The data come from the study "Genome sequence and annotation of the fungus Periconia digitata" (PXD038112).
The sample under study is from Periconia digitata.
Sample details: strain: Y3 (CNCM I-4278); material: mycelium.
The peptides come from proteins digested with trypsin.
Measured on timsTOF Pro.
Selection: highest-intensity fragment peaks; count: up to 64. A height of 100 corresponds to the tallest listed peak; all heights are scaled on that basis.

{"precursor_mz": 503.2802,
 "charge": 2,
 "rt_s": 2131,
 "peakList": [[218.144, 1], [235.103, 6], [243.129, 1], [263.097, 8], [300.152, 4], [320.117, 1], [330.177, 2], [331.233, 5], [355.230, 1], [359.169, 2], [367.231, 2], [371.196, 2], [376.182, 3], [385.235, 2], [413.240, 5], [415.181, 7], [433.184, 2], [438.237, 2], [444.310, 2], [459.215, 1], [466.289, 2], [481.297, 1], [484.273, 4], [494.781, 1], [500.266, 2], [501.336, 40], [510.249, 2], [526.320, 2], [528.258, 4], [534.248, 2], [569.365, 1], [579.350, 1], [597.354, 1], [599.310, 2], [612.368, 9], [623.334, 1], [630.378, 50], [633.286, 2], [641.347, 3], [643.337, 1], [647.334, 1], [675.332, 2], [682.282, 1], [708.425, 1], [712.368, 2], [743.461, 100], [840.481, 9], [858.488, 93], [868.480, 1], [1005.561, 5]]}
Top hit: FDLEGILAK
Chance of being right: 99%
Other candidates: nothing close
Chemical formula: C47H76N10O14
Monoisotopic mass: 1004.5542 Da
Explained intensity: 86%
Protein match: FAD-binding FR-type domain-containing protein (PDIGIT_LOCUS5382, A0A9W4XKY4)
Residues: 638-646
Species: Periconia digitata
Measured neutral mass: 1004.546 Da
Order not shown by the fragments: L7-K9
Ion assignments: 331.233 y3, 444.310 y4, 501.336 y5, 630.378 y6, 743.461 y7, 858.488 y8, 263.097 b2, 376.182 b3, 675.332 b6, 612.368 y6-18, 840.481 y8-18, 235.103 a2, 647.334 a6, 1005.561 prec, 300.152 internal-LEG, 355.230 internal-GILA, 413.240 internal-LEGI, 415.181 internal-DLEG